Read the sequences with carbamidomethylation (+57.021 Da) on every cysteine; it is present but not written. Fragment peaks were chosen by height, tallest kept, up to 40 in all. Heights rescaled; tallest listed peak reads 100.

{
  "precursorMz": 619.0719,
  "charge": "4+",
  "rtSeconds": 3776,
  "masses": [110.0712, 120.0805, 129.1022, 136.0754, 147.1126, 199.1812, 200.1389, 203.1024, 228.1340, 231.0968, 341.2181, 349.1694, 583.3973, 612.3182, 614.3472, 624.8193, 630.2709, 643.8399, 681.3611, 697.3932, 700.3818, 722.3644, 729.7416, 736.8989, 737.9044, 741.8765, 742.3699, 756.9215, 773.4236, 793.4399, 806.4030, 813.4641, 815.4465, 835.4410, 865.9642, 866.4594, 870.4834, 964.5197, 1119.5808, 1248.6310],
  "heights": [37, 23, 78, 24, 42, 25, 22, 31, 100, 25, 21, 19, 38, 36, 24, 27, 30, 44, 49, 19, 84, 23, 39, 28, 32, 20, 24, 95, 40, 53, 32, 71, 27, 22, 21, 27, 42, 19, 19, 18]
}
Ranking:
#1 TEEGVNLGQALLENGIIHHVSDK 99%
PTMs: none
Formula: C106H173N31O37
Matched intensity: 37%
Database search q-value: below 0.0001
Peak annotations: y1-H2O = 129.10, y12++ = 681.36, y1 = 147.11, y14++ = 773.42, immonium H = 110.07, y13++ = 737.90, a2 = 203.10, b6 = 630.27, y11++ = 624.82, y16++ isotope = 866.46, b2 = 231.10, y6 = 722.36, y7 = 835.44, y16++ = 865.96, y3 = 349.17, y10 = 1119.58, y11 = 1248.63

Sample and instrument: Organisms in this study: Homo sapiens and Mus musculus. The enzyme used for digestion was trypsin. Which fragmentation method? HCD.